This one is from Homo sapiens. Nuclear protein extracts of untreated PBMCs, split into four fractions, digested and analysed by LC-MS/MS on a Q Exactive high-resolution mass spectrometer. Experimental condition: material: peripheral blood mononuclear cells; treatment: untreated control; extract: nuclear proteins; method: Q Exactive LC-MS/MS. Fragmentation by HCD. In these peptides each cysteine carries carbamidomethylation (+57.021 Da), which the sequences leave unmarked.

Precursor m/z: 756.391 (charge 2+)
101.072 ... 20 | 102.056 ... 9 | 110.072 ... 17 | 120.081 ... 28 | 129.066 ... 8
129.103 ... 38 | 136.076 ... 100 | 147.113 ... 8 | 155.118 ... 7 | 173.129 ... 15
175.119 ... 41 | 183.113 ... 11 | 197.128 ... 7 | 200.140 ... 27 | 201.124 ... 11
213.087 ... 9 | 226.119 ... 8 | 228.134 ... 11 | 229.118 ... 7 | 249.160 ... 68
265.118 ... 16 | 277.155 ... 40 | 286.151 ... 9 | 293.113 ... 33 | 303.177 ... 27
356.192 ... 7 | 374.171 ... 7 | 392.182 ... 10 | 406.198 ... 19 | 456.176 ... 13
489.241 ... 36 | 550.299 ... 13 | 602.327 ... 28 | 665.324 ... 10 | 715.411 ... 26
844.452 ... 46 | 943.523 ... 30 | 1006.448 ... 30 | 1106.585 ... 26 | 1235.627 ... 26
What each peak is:
175.119,y1
303.177,y2
489.241,y4
602.327,y5
715.411,y6
844.452,y7
943.523,y8
1106.585,y9
1235.627,y10
277.155,b2
406.198,b3
286.151,y2-NH3
249.160,a2
201.124,int VE-CO
229.118,int VE
265.118,int YE-CO
293.113,int YE
374.171,int EYV-H2O
392.182,int EYV
456.176,int YEY
101.072,imm. Q
102.056,imm. E
136.076,imm. Y
Best candidate: IYEYVEILGEQR
ID confidence: 99%
Mods: none
Elemental formula: C69H106N16O22
Calculated mass: 1510.7668 Da
Intensity explained: 72%
Cleavages seen: 9 of 11
Protein match: Splicing factor 3A subunit 3 (SF3A3, Q12874)
Position in protein: 327-338